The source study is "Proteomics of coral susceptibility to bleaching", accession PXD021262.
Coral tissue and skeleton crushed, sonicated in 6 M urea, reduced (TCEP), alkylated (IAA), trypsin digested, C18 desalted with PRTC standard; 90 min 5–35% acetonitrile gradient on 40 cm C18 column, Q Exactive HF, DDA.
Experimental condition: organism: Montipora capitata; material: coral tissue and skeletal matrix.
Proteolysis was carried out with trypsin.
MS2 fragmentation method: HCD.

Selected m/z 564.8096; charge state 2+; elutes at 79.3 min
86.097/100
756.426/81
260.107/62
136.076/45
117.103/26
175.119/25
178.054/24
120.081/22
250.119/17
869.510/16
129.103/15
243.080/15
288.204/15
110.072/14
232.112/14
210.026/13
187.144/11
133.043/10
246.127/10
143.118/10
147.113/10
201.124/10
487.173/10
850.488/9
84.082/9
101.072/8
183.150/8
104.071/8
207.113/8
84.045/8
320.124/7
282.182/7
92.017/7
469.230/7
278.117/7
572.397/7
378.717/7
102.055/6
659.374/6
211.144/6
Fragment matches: 84.045 (Imm-E-18); 86.097 (Imm-L/I); 102.055 (Imm-E); 133.043 (Imm-C(cam)); 175.119 (y1); 183.150 (internal IP-28); 211.144 (internal IP); 232.112 (a2); 260.107 (b2); 288.204 (y2); 378.717 (y6^2); 469.230 (internal PLEE); 659.374 (y5); 756.426 (y6); 869.510 (y7)
Rank 1: VC[+57.0215]IPLEELR, 0.99
Modifications: carbamidomethylation on C2 | Chemical formula: C49H85N13O15S | Theoretical neutral mass: 1127.6009 Da | Explained intensity: 53% | Bonds covered: 5 of 8 | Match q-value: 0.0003 | Neutral mass: 1127.605 Da | Residues whose order the peaks leave open: V1-C2, L5-E7